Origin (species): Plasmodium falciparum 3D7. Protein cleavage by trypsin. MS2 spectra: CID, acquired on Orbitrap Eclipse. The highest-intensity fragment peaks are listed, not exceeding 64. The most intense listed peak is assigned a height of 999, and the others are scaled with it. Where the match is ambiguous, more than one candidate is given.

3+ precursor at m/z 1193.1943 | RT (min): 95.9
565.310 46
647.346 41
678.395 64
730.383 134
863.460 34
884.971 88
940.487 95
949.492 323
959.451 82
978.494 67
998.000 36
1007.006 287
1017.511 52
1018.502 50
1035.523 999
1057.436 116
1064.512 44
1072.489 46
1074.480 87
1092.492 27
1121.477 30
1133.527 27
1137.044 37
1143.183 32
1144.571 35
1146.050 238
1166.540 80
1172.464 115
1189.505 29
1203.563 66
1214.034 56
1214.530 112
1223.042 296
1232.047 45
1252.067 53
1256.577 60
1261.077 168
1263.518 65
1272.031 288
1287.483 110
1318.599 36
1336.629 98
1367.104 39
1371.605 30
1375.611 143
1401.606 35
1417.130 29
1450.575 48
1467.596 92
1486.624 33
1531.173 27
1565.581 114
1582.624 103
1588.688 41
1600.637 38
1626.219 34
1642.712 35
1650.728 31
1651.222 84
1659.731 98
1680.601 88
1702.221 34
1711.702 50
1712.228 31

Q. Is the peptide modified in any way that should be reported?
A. Yes, it is modified: a TMTpro tag on the N-terminus, phosphorylation on T4 and a TMTpro tag on K13.

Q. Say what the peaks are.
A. {"y4": 565.31, "b3": 647.35, "y5": 678.40, "b4-H3PO4": 730.38, "int(DEK[+304.2071]W)": 863.46, "y12++": 884.97, "y13-H2O++": 940.49, "y13++": 949.49, "b6-H3PO4": 959.45, "y8": 978.49, "y14-H2O++": 998.00, "y14++": 1007.01, "y9-H2O": 1017.51, "y9-NH3": 1018.50, "y9": 1035.52, "b6": 1057.44, "y15++": 1064.51, "b13-H3PO4++": 1072.49, "b7-H3PO4": 1074.48, "b13++": 1121.48, "y10-NH3": 1133.53, "y16-H2O++": 1137.04, "y16++": 1146.05, "b7": 1172.46, "b8-H3PO4": 1189.51, "y17++": 1203.56, "b15-H3PO4++": 1223.04, "y18-H2O++": 1252.07, "y18++": 1261.08, "b15-NH3++": 1263.52, "b15++": 1272.03, "b8": 1287.48, "y19++": 1318.60, "y11": 1336.63, "y20-NH3++": 1367.10, "y20++": 1375.61, "b19-H3PO4++": 1401.61, "y21-H3PO4++": 1417.13, "b10-H3PO4": 1467.60, "y23-H3PO4++": 1531.17, "b10": 1565.58, "b11-H3PO4": 1582.62, "b11": 1680.60, "b23++": 1702.22}

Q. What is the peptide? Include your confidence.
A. [+304.2071]-NNNT[+79.9663]NDDDYDDEK[+304.2071]WDGGNEIYNLR (99%)

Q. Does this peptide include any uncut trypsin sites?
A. 1; cleavage was missed after K13.

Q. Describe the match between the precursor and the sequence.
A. The theoretical m/z is 1193.1927, which gives an error of +1.3 ppm.